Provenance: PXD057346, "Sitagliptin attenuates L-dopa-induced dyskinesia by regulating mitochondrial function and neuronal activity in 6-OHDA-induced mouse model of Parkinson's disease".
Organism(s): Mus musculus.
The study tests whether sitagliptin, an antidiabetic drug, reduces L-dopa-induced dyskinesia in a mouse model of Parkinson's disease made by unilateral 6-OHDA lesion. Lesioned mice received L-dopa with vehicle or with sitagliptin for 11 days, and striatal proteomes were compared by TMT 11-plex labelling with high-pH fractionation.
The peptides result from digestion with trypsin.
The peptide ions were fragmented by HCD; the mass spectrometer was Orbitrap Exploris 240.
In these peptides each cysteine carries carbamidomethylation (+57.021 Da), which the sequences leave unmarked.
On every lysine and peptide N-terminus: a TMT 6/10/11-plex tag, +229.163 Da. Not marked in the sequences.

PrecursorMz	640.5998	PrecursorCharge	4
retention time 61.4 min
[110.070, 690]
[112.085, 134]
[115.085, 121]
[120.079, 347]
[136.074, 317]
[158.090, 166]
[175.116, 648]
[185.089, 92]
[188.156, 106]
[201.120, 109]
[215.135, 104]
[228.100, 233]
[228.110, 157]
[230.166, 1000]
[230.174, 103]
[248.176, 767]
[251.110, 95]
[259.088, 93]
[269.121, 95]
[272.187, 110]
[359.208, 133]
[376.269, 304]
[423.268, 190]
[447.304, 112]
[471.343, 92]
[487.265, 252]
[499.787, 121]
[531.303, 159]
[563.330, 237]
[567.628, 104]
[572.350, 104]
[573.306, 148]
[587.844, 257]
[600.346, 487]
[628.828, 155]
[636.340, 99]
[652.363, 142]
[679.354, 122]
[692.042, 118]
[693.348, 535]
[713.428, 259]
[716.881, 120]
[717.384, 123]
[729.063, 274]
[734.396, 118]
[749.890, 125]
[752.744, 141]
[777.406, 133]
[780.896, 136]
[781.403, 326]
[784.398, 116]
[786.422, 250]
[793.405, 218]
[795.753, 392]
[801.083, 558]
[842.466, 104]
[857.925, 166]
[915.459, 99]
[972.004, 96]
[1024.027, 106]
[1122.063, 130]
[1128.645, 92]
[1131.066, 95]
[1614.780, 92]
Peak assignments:
ion	m/z
y1 +R	175.12
y5(2+)	423.27
y7(2+) +SE	531.30
y8(2+) +I	587.84
y9(2+) +E	652.36
y10(2+) +E	716.88
y11(2+) +E	781.40
y12(3+) +R	573.31
y16(3+)	734.40
b1 +E	359.21
b2 +Q	487.27
b3 +L	600.35
b4 +L	713.43
b5 +E	842.47
b6(2+) +R	499.79
b8(2+) +EE	628.83
b9(2+) +E	693.35
b10(2+) +I	749.89
b11(2+) +S	793.41
b12(2+) +E	857.93
b14(3+) +LK	729.06
b15(3+) +A	752.74
b16(3+) +E	795.75
y1-NH3	158.09
y13-NH3(2+)	915.46
y14-NH3(2+)	972.00
b11-H2O(2+)	784.40
a3	572.35
precursor-NH3(4+)	636.34
internal-IS	201.12
internal-EE	259.09
internal-LK	471.34
R-NH3 immonium	112.09
cleaved tag	230.17
y10(2+) iso1	717.38
Hits:
1. EQLLEREEEISELKAER: 99%
PTMs: only the fixed ones; Theoretical neutral mass: 2558.3957 Da; Matched intensity: 57%; Bonds covered: 15 of 16; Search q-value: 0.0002